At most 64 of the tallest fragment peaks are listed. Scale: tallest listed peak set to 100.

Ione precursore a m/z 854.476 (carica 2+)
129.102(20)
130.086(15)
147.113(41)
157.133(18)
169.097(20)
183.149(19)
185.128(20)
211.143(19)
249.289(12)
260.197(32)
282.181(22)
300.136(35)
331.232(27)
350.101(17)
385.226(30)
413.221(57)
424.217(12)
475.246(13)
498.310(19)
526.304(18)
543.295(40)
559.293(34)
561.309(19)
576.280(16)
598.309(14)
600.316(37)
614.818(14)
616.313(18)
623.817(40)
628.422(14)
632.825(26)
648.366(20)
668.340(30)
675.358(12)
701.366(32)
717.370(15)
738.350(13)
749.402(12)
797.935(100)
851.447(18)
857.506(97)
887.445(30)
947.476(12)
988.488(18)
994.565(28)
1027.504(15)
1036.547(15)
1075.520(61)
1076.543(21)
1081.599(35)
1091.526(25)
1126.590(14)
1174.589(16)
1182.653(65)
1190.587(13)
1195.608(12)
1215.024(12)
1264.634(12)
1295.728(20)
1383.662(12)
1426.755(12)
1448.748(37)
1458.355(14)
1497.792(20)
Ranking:
1. IPAMITSHPNTTIAIK (99%)
Modified residues: none
Elemental formula: C76H130N20O22S
Monoisotopic mass: 1706.9389 Da
Cleavages seen: 12 of 15
Marked peaks: y15^2 797.94, y8 857.51, y11 1182.65, b4 413.22, y1 147.11, b12-18^2 623.82, b14 1448.75, internal PAM 300.14, y10 1081.60, y2 260.20, a4 385.23, y9 994.57, y3 331.23, b12^2 632.83, b3 282.18, internal IA 185.13, y1-18 129.10, internal PA 169.10, y12^2 648.37, y14 1497.79, y12 1295.73, a2 183.15, a5 498.31, b2 211.14, b8 851.45, internal IA-28 157.13, b5 526.30, y1-17 130.09, b12 1264.63, y13 1426.76, y14^2 749.40

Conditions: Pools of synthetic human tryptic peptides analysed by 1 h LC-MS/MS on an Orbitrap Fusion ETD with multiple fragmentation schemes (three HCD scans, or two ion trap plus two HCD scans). The sample: run type: standard. Fragmentation mode: HCD. The sample consists of synthetic peptides.